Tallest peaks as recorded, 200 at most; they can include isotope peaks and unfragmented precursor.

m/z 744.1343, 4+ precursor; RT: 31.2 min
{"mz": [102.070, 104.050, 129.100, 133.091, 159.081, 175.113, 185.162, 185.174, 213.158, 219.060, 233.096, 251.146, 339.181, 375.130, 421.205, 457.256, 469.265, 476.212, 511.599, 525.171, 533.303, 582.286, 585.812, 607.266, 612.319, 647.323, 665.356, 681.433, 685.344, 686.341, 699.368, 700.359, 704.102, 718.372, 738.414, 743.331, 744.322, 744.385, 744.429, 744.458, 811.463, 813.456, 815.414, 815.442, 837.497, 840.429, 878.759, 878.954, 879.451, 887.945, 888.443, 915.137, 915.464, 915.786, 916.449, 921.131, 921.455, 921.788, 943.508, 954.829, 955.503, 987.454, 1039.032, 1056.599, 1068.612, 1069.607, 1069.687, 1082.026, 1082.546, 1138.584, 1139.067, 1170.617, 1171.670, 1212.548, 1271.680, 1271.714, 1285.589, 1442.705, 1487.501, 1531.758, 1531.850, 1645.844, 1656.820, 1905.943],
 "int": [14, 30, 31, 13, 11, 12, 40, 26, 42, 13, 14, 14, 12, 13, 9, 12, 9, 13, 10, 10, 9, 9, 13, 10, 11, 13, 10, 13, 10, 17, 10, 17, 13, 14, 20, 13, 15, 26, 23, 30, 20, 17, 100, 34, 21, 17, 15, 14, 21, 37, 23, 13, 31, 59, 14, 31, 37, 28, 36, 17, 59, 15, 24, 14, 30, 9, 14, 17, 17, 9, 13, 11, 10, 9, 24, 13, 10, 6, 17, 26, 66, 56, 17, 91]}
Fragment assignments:
647.323	y5+
718.372	y6+ +A
815.414	y7+ +P
943.508	y8+ +K
1056.599	y9+ +I
1170.617	y10+ +N
1271.680	y11+ +T
1645.844	y14+ +NPY
887.945	y15++ +E
1905.943	y16+ +M
1082.026	y19++ +SGI
1138.584	y20++ +L
921.131	y24+++
213.158	b2+ +LV
811.463	b7+
955.503	b9+ +SG
1068.612	b10+ +I
1442.705	b13+ +MEN
700.359	y6-H2O+
878.954	y15-H2O++
879.451	y15-NH3++
469.265	b9-H2O++
185.162	a2+
375.130	MEN internal
476.212	NPYT internal
104.050	immonium M
888.443	y15++ M+1
1069.607	b10+ M+1
Assignment: LVQDNKLSGIMENPYTNIKPAELTER - very high
Modifications: none
Precursor error: -6.6 ppm
Matched intensity: 44%
Bonds covered: 15 of 25
Taxon: Opisthorchis viverrini
Observed mass: 2972.508 Da
Order not shown by the fragments: L1-V2, Q3-K6, S8-G9, P14-Y15, E22-R26

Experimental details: Taxonomy: Opisthorchis viverrini. Experimental condition: material: 120k extracellular vesicles from adult worm excretory/secretory products; medium: RPMI 1640 with 1% glucose; extract: surface peptides (trypsin shaving). Digestion protease: trypsin. Spectrometer: TripleTOF 6600.